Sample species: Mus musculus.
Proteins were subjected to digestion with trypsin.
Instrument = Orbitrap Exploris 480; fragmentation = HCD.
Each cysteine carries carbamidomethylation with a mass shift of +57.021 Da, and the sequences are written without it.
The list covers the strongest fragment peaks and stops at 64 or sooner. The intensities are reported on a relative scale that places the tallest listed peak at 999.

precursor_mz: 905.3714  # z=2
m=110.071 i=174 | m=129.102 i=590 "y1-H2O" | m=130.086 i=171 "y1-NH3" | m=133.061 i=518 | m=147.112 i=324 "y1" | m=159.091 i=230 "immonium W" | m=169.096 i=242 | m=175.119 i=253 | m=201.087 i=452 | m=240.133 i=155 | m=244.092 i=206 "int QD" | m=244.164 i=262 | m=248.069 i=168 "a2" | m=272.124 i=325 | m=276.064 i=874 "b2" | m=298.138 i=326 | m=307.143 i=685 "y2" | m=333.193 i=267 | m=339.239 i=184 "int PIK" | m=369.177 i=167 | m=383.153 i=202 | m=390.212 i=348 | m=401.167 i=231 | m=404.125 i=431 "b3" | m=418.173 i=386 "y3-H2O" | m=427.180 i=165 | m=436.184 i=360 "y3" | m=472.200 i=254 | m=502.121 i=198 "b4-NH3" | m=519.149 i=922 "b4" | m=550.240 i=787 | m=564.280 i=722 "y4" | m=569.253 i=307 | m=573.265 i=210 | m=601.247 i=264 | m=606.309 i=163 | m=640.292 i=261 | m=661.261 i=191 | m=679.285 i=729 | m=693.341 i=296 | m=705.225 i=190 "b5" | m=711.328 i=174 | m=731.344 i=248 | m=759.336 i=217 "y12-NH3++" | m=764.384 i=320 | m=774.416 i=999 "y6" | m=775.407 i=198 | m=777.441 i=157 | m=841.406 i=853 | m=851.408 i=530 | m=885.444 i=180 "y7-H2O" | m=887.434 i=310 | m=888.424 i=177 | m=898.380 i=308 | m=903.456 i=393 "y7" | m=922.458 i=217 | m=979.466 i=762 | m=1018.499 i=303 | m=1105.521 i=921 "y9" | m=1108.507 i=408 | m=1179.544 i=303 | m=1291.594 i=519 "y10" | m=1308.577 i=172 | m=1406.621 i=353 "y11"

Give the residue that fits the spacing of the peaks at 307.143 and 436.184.
With a residue mass of 129.043, glutamate (E) matches the gap of 129.041.

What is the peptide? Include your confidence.
DCQDWSDEPIKECK - 99%
Apparently also in the isolation window: EAAEAEPAEPSSPAAEAEGASASSTSSPK (3+, m/z 906.07): 201.087 b2; 244.164 y2; 272.124 b3; 401.167 b4; 472.200 b5; 601.247 b6; 606.309 y6; 693.341 y7; 851.408 y9; 898.380 b9; 979.466 y11; 1108.507 y12; 1179.544 y13